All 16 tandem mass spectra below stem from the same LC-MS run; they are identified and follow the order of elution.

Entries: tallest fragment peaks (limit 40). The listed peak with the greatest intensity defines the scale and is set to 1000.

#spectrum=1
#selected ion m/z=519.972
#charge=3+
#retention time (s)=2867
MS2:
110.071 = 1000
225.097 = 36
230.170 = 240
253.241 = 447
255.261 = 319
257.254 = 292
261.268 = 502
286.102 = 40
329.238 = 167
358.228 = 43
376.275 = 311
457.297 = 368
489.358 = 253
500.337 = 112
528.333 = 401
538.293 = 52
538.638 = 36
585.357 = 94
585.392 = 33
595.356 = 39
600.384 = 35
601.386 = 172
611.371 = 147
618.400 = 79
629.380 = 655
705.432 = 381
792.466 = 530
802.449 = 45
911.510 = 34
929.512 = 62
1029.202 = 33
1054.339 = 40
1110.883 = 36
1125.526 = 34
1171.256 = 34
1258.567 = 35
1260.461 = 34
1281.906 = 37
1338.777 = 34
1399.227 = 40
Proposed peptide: (+229.16)-VQATHSSEIK(+229.16) (confidence 99%)
Modifications: a TMT 6/10/11-plex tag on the N-terminus and a TMT 6/10/11-plex tag on K10
Peak identities:
| m/z | ion |
|---|---|
| 110.071 | imm. H |
| 629.380 | b4 |
| 792.466 | y5 |
| 528.333 | b3 |
| 705.432 | y4 |
| 457.297 | b2 |
| 376.275 | y1 |
| 489.358 | y2 |
| 230.170 | intact tag |
| 601.386 | a4 |
| 329.238 | b1 |
| 611.371 | b4-H2O |
| 500.337 | a3 |
| 618.400 | y3 |
| 225.097 | int. HS |
| 600.384 | y3-H2O |
| 911.510 | y6-H2O |

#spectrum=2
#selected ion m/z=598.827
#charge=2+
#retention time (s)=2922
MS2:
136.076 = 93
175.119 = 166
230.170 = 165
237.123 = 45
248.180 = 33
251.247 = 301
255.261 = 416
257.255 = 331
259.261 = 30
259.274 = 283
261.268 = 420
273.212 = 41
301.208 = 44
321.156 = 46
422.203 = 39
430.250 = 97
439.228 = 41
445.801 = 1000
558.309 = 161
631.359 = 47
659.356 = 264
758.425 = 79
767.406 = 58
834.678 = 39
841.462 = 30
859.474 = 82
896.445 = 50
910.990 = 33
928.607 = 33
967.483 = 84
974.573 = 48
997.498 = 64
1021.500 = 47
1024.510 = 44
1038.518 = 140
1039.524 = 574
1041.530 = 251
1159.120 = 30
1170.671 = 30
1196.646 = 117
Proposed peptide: (+229.16)-AEQTVTYR (confidence 99%)
Modifications: a TMT 6/10/11-plex tag on the N-terminus
Peak identities:
| m/z | ion |
|---|---|
| 659.356 | b4 |
| 175.119 | y1 |
| 230.170 | intact tag |
| 558.309 | b3 |
| 1196.646 | precursor |
| 430.250 | b2 |
| 136.076 | imm. Y |
| 859.474 | b6 |
| 758.425 | b5 |
| 767.406 | y6 |
| 896.445 | y7 |
| 631.359 | a4 |
| 321.156 | y2-NH3 |
| 301.208 | b1 |
| 273.212 | a1 |
| 439.228 | y3 |
| 422.203 | y3-NH3 |
| 841.462 | b6-H2O |

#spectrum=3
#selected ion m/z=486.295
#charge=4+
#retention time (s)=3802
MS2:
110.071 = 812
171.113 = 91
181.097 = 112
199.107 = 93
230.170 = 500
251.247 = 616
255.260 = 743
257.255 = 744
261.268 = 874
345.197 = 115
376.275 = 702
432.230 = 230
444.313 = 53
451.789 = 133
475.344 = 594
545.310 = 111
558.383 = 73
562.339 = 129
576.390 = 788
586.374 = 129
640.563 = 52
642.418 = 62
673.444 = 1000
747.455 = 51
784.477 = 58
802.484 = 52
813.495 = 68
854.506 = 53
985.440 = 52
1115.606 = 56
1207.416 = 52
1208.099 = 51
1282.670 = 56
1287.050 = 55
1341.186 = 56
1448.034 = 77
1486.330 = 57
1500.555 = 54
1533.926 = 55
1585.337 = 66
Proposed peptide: (+229.16)-DSLK(+229.16)HTEPTVK(+229.16) (confidence 99%)
Modifications: a TMT 6/10/11-plex tag on the N-terminus, a TMT 6/10/11-plex tag on K4 and a TMT 6/10/11-plex tag on K11
Peak identities:
| m/z | ion |
|---|---|
| 673.444 | y4 |
| 110.071 | imm. H |
| 576.390 | y3 |
| 376.275 | y1 |
| 475.344 | y2 |
| 230.170 | intact tag |
| 432.230 | b2 |
| 451.789 | b4^2 |
| 345.197 | b1 |
| 181.097 | int. PT-H2O |
| 545.310 | b3 |
| 199.107 | int. PT |
| 171.113 | int. PT-CO |
| 558.383 | y3-H2O |
| 784.477 | y5-H2O |
| 802.484 | y5 |
| 747.455 | y9-NH3^2 |

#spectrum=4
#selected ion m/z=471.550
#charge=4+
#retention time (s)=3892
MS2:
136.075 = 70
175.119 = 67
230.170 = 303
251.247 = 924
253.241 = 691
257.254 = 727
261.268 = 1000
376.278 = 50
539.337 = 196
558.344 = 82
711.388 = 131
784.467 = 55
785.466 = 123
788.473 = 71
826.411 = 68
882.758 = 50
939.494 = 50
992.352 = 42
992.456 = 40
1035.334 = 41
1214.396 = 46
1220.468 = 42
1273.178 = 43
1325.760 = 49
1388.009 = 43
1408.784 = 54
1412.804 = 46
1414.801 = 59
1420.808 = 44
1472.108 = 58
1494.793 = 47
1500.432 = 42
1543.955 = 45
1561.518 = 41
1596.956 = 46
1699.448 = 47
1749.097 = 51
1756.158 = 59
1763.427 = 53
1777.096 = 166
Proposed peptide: (+229.16)-K(+229.16)K(+229.16)IDGDYK(+229.16) (confidence 90%)
Modifications: a TMT 6/10/11-plex tag on the N-terminus, a TMT 6/10/11-plex tag on K1, a TMT 6/10/11-plex tag on K2 and a TMT 6/10/11-plex tag on K8
Peak identities:
| m/z | ion |
|---|---|
| 230.170 | intact tag |
| 539.337 | y2 |
| 711.388 | y4 |
| 136.075 | imm. Y |
| 826.411 | y5 |
| 939.494 | y6 |
| 376.278 | y1 |

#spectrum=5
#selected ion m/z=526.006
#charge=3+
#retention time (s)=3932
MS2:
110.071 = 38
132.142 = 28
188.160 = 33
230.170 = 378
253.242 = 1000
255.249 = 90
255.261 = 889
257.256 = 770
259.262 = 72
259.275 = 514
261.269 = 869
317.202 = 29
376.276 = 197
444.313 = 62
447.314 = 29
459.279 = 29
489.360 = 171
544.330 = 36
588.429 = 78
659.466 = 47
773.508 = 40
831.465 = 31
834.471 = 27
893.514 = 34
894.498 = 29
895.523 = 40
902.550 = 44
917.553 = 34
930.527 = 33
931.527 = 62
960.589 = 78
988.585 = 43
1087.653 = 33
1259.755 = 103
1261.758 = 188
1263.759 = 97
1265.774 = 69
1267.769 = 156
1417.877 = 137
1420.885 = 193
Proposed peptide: (+229.16)-SK(+229.16)ENAVLK(+229.16) (confidence 90%)
Modifications: a TMT 6/10/11-plex tag on the N-terminus, a TMT 6/10/11-plex tag on K2 and a TMT 6/10/11-plex tag on K8
Peak identities:
| m/z | ion |
|---|---|
| 230.170 | intact tag |
| 376.276 | y1 |
| 489.360 | y2 |
| 588.429 | y3 |
| 960.589 | a5 |
| 659.466 | y4 |
| 902.550 | y6 |
| 988.585 | b5 |
| 773.508 | y5 |
| 544.330 | b6^2 |
| 917.553 | b4 |
| 1087.653 | b6 |
| 317.202 | b1 |
| 459.279 | b4^2 |

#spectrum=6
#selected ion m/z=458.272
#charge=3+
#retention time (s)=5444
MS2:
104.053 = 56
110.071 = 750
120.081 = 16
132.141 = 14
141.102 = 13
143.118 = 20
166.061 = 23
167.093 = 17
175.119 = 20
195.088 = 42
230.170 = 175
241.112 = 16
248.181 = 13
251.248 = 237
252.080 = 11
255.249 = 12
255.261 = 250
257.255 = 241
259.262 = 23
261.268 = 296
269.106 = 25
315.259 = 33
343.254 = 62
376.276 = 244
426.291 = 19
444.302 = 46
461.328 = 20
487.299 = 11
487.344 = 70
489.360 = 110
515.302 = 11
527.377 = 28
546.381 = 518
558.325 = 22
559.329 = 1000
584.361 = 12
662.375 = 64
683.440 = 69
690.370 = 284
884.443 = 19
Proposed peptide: (+229.16)-LTDMHGIK(+229.16) (confidence 99%)
Modifications: a TMT 6/10/11-plex tag on the N-terminus and a TMT 6/10/11-plex tag on K8
Peak identities:
| m/z | ion |
|---|---|
| 559.329 | b3 |
| 110.071 | imm. H |
| 546.381 | y3 |
| 690.370 | b4 |
| 376.276 | y1 |
| 230.170 | intact tag |
| 489.360 | y2 |
| 683.440 | y4 |
| 662.375 | a4 |
| 343.254 | b1 |
| 104.053 | imm. M |
| 444.302 | b2 |
| 195.088 | int. HG |
| 315.259 | a1 |
| 269.106 | int. MH |
| 884.443 | b6 |
| 426.291 | b2-H2O |
| 167.093 | int. HG-CO |
| 241.112 | int. MH-CO |

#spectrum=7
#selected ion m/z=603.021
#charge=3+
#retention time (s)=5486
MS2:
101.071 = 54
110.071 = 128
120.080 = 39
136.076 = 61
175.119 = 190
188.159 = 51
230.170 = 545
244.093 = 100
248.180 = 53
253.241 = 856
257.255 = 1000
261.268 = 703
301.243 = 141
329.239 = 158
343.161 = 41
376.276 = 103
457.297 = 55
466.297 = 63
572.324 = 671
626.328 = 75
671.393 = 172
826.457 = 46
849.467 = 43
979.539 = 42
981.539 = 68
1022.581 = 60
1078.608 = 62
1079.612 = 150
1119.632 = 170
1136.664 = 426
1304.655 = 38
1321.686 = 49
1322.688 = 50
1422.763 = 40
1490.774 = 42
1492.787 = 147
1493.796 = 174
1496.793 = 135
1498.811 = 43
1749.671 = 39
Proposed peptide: (+229.16)-VQDVPSGK(+229.16)SYLR (confidence 90%)
Modifications: a TMT 6/10/11-plex tag on the N-terminus and a TMT 6/10/11-plex tag on K8
Peak identities:
| m/z | ion |
|---|---|
| 572.324 | b3 |
| 230.170 | intact tag |
| 1136.664 | y8 |
| 175.119 | y1 |
| 671.393 | b4 |
| 1119.632 | y8-NH3 |
| 329.239 | b1 |
| 301.243 | a1 |
| 136.076 | imm. Y |
| 1022.581 | y7-NH3 |
| 457.297 | b2 |
| 101.071 | imm. Q |
| 849.467 | int. PSGK(+229.16)SY |
| 343.161 | int. QDV |

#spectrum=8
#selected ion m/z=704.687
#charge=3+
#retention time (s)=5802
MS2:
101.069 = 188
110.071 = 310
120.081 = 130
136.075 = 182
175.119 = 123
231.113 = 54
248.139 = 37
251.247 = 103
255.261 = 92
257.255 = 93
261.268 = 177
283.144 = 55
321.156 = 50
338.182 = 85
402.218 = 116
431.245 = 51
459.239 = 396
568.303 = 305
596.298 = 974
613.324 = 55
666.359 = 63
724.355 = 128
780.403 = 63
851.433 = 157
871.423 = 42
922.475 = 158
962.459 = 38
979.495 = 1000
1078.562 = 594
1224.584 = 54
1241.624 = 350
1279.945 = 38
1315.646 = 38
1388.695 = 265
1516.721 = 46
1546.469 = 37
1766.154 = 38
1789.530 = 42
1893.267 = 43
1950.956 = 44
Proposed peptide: (+229.16)-GDGHQFYVGAANSQIYR (confidence 99%)
Modifications: a TMT 6/10/11-plex tag on the N-terminus
Peak identities:
| m/z | ion |
|---|---|
| 979.495 | y9 |
| 596.298 | b4 |
| 1078.562 | y10 |
| 459.239 | b3 |
| 1241.624 | y11 |
| 110.071 | imm. H |
| 568.303 | a4 |
| 1388.695 | y12 |
| 101.069 | imm. Q |
| 136.075 | imm. Y |
| 922.475 | y8 |
| 851.433 | y7 |
| 120.081 | imm. F |
| 724.355 | b5 |
| 175.119 | y1 |
| 402.218 | b2 |
| 338.182 | y2 |
| 780.403 | y6 |
| 666.359 | y5 |
| 431.245 | a3 |
| 321.156 | y2-NH3 |
| 871.423 | b6 |
| 962.459 | y9-NH3 |

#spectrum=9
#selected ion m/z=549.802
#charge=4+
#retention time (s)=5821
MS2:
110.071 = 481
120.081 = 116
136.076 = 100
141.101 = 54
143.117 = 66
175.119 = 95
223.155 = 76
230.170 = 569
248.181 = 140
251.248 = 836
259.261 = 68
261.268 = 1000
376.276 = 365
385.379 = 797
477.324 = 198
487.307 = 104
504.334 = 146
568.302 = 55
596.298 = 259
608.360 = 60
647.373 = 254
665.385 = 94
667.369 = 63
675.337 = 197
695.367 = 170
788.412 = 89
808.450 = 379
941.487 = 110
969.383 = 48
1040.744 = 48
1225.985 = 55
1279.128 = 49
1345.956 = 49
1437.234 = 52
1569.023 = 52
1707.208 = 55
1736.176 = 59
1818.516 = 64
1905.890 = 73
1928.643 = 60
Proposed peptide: (+229.16)-DNHVLHVTDTGIGMTK(+229.16) (confidence 90%)
Modifications: a TMT 6/10/11-plex tag on the N-terminus and a TMT 6/10/11-plex tag on K16
Peak identities:
| m/z | ion |
|---|---|
| 230.170 | intact tag |
| 110.071 | imm. H |
| 808.450 | b5 |
| 376.276 | y1 |
| 596.298 | b3 |
| 647.373 | y4-H2O |
| 477.324 | y2 |
| 695.367 | b4 |
| 665.385 | y4 |
| 667.369 | a4 |
| 608.360 | y3 |
| 568.302 | a3 |

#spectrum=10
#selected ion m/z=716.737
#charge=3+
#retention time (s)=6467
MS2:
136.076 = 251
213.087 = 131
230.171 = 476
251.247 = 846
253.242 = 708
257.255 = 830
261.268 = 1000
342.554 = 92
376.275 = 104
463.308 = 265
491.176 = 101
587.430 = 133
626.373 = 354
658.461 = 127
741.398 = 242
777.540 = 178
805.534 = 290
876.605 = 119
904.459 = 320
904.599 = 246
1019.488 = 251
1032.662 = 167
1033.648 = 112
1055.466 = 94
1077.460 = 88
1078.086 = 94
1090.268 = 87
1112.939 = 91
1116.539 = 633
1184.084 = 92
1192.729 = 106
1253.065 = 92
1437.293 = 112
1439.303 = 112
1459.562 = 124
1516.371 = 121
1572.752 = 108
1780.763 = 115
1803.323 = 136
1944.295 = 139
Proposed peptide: (+229.16)-K(+229.16)AFVQPDYDYSK(+229.16) (confidence 99%)
Modifications: a TMT 6/10/11-plex tag on the N-terminus, a TMT 6/10/11-plex tag on K1 and a TMT 6/10/11-plex tag on K12
Peak identities:
| m/z | ion |
|---|---|
| 1116.539 | y7 |
| 230.171 | intact tag |
| 626.373 | y3 |
| 904.459 | y5 |
| 805.534 | b3 |
| 463.308 | y2 |
| 136.076 | imm. Y |
| 1019.488 | y6 |
| 904.599 | b4 |
| 741.398 | y4 |
| 777.540 | a3 |
| 1032.662 | b5 |
| 587.430 | b1 |
| 658.461 | b2 |
| 876.605 | a4 |
| 376.275 | y1 |
| 491.176 | int. PDYD |

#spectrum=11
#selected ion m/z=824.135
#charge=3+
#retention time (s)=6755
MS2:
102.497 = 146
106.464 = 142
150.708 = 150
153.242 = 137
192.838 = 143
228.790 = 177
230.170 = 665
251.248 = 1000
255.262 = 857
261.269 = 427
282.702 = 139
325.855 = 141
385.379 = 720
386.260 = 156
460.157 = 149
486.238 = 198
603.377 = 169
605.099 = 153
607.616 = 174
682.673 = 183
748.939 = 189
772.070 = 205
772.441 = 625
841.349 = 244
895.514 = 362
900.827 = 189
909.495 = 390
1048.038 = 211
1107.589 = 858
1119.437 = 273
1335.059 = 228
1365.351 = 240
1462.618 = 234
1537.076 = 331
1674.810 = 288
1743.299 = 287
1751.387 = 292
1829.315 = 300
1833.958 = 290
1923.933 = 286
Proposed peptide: (+229.16)-VDTINHPK(+229.16)PDFGDISK(+229.16) (confidence 90%)
Modifications: a TMT 6/10/11-plex tag on the N-terminus, a TMT 6/10/11-plex tag on K8 and a TMT 6/10/11-plex tag on K16
Peak identities:
| m/z | ion |
|---|---|
| 1107.589 | y8 |
| 230.170 | intact tag |
| 772.441 | b5 |
| 909.495 | b6 |
| 895.514 | y6 |

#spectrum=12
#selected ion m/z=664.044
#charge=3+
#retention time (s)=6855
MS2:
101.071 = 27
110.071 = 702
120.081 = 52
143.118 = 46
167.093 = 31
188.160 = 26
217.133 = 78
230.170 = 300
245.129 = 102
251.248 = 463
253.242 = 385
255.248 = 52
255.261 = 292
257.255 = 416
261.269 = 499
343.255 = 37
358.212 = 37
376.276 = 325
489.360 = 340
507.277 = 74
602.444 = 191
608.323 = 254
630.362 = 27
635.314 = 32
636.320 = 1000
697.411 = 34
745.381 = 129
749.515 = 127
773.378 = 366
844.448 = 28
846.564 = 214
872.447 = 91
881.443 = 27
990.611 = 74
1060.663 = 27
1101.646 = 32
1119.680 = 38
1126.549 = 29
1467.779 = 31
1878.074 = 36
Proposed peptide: (+229.16)-YGGEHVQGSPFIIK(+229.16) (confidence 99%)
Modifications: a TMT 6/10/11-plex tag on the N-terminus and a TMT 6/10/11-plex tag on K14
Peak identities:
| m/z | ion |
|---|---|
| 636.320 | b4 |
| 110.071 | imm. H |
| 773.378 | b5 |
| 489.360 | y2 |
| 376.276 | y1 |
| 230.170 | intact tag |
| 608.323 | a4 |
| 846.564 | y5 |
| 602.444 | y3 |
| 745.381 | a5 |
| 749.515 | y4 |
| 245.129 | int. PF |
| 872.447 | b6 |
| 217.133 | int. PF-CO |
| 990.611 | y7 |
| 507.277 | b3 |
| 120.081 | imm. F |
| 358.212 | int. PFI |
| 1101.646 | y8-NH3 |
| 1126.549 | b9-H2O |
| 844.448 | a6 |
| 101.071 | imm. Q |

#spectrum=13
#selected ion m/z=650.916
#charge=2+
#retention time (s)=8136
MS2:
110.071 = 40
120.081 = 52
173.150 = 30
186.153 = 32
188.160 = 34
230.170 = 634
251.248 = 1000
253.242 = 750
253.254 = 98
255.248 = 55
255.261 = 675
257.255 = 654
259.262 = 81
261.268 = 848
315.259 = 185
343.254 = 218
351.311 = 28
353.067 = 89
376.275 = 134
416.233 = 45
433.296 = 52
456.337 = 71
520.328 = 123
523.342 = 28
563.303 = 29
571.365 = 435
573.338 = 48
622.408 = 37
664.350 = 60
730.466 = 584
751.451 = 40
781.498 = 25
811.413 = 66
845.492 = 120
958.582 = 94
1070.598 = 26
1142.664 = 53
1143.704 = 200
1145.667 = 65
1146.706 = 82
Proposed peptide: (+229.16)-IIDPLSGK(+229.16) (confidence 99%)
Modifications: a TMT 6/10/11-plex tag on the N-terminus and a TMT 6/10/11-plex tag on K8
Peak identities:
| m/z | ion |
|---|---|
| 230.170 | intact tag |
| 730.466 | y5 |
| 571.365 | b3 |
| 343.254 | b1 |
| 315.259 | a1 |
| 376.275 | y1 |
| 520.328 | y3 |
| 845.492 | y6 |
| 958.582 | y7 |
| 456.337 | b2 |
| 433.296 | y2 |
| 781.498 | b5 |

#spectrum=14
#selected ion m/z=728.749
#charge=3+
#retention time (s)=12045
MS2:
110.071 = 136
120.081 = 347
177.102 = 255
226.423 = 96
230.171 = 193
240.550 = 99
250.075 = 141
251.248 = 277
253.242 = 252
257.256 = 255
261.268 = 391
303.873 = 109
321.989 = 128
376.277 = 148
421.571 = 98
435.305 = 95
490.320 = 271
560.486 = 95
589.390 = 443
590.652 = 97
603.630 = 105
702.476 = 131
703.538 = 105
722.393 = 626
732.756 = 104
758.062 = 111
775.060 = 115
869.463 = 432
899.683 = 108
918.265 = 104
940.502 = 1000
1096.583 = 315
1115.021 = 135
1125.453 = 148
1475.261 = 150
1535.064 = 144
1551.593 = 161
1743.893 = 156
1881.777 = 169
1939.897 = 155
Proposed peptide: (+229.16)-IYTDFAVGLDSAIVNK(+229.16) (confidence 99%)
Modifications: a TMT 6/10/11-plex tag on the N-terminus and a TMT 6/10/11-plex tag on K16
Peak identities:
| m/z | ion |
|---|---|
| 940.502 | b6 |
| 722.393 | b4 |
| 589.390 | y3 |
| 869.463 | b5 |
| 120.081 | imm. F |
| 1096.583 | b8 |
| 490.320 | y2 |
| 230.171 | intact tag |
| 376.277 | y1 |
| 702.476 | y4 |

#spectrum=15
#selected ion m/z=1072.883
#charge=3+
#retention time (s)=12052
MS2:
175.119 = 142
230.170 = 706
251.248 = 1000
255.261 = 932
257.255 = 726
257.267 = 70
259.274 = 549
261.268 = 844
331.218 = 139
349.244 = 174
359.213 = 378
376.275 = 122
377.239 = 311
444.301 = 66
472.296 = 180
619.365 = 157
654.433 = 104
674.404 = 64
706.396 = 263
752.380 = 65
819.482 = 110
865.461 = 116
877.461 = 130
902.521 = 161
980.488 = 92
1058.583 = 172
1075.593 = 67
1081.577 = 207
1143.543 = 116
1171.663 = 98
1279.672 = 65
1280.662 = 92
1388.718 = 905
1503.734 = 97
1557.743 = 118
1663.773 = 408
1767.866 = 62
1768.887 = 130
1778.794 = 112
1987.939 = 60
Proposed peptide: (+229.16)-EIFSLFDK(+229.16)DC(+57.02)DGC(+57.02)ISTSELGPVLR (confidence 99%)
Modifications: a TMT 6/10/11-plex tag on the N-terminus, a TMT 6/10/11-plex tag on K8, carbamidomethylation on C10 and carbamidomethylation on C13
Peak identities:
| m/z | ion |
|---|---|
| 1388.718 | y13 |
| 230.170 | intact tag |
| 1663.773 | y15 |
| 359.213 | b1 |
| 706.396 | b4 |
| 1081.577 | b7 |
| 472.296 | b2 |
| 1058.583 | y10 |
| 619.365 | b3 |
| 175.119 | y1 |
| 331.218 | a1 |
| 1778.794 | y16 |
| 819.482 | b5 |
| 654.433 | y6 |
| 1171.663 | y11 |
| 1503.734 | y14 |
| 444.301 | a2 |
| 752.380 | y14^2 |

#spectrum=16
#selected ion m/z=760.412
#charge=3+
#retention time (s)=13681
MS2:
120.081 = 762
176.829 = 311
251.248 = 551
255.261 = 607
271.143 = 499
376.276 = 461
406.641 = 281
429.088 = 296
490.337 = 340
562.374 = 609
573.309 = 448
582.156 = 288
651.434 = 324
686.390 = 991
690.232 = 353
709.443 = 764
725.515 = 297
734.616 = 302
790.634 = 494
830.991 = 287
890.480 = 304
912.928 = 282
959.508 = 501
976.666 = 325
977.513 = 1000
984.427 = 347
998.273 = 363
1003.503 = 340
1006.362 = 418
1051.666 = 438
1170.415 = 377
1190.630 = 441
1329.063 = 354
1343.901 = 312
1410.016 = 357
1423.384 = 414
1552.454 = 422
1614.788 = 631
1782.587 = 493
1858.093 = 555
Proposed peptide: (+229.16)-VDEIFGSITESYFSVK(+229.16) (confidence 90%)
Modifications: a TMT 6/10/11-plex tag on the N-terminus and a TMT 6/10/11-plex tag on K16
Peak identities:
| m/z | ion |
|---|---|
| 977.513 | b7 |
| 686.390 | b4 |
| 709.443 | y4 |
| 120.081 | imm. F |
| 562.374 | y3 |
| 959.508 | b7-H2O |
| 376.276 | y1 |
| 573.309 | b3 |
| 890.480 | b6 |

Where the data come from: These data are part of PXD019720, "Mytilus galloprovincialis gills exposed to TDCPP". Organism: Mytilus galloprovincialis. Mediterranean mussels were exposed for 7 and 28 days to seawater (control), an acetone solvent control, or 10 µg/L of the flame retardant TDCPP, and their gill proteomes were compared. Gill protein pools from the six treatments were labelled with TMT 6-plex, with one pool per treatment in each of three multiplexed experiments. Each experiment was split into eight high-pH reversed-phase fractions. Recorded for this sample: run type: fraction series; material: gills; mixed conditions: control, solvent control (acetone) and TDCPP 10 µg/L at 7 and 28 days; extract: high pH reversed-phase peptide fraction; fraction: fraction 6. Peptides were produced with trypsin as the protease. Instrument used: LTQ Orbitrap Elite.